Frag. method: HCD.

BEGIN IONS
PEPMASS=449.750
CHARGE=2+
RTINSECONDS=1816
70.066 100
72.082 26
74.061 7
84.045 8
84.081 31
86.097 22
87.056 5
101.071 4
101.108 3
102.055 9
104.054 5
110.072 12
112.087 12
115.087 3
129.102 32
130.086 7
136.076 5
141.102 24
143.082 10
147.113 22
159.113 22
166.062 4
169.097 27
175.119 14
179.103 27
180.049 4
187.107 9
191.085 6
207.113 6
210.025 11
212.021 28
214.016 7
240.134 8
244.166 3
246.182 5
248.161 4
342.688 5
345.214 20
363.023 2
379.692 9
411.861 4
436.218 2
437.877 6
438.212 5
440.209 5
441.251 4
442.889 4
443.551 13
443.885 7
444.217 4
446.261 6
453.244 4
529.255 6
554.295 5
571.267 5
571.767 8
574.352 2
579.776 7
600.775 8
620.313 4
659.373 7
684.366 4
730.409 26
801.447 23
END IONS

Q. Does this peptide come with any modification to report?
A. No.

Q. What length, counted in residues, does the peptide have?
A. 9 residues long.

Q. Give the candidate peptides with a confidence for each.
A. PAANVTPTK [90%]

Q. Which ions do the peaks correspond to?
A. 70.07 imm. P, 72.08 imm. V, 74.06 imm. T, 84.08 imm. K-17, 87.06 imm. N, 101.11 imm. K, 115.09 int AA-28, 129.10 y1-18, 130.09 y1-17, 141.10 a2, 143.08 int AA, 147.11 y1, 169.10 b2, 240.13 b3, 248.16 y2, 345.21 y3, 436.22 b5-17, 446.26 y4, 453.24 b5, 554.30 b6, 659.37 y6, 730.41 y7, 801.45 y8

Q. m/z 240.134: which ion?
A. m/z 240.134 is due to b3, that is, the first 3 residues (PAA), charge 1+.

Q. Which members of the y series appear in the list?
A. y1, y2, y3, y4, y6, y7 and y8.

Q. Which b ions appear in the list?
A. b2, b3, b5 and b6.